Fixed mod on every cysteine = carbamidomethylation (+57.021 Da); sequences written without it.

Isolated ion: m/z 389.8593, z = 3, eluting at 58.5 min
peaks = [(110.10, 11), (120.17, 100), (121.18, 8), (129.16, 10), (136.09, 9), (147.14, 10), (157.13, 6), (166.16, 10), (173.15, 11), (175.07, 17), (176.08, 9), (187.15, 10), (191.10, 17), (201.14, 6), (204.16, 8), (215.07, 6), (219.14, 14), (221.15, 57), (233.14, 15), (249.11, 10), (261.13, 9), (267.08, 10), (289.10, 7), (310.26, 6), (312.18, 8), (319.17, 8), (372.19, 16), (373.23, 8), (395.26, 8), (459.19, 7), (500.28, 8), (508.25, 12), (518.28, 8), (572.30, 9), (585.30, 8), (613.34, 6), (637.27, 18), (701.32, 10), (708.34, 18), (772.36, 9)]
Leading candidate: TFFAELM(ox)HR (0.99)
PTMs: oxidation on M7 | Calculated mass: 1166.5543 Da | Share of listed intensity explained: 45% | Backbone bonds with an ion: 7 of 8 | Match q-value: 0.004 | Neutral mass: 1166.556 Da | Residues the ladder does not order: T1-F2
Peak identities: immonium H (110.10), immonium F (120.17), y1 (175.07), a2 (221.15), b2 (249.11), y2 (312.18), y3 (459.19), y4 (572.30), y5 (701.32), y6 (772.36)

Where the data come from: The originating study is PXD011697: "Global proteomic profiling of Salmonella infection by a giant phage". The sample was obtained from Salmonella phage SPN3US. The enzyme used for digestion was trypsin. Spectra from Orbitrap Fusion Lumos. Fragment tolerance: 0.5 m/z.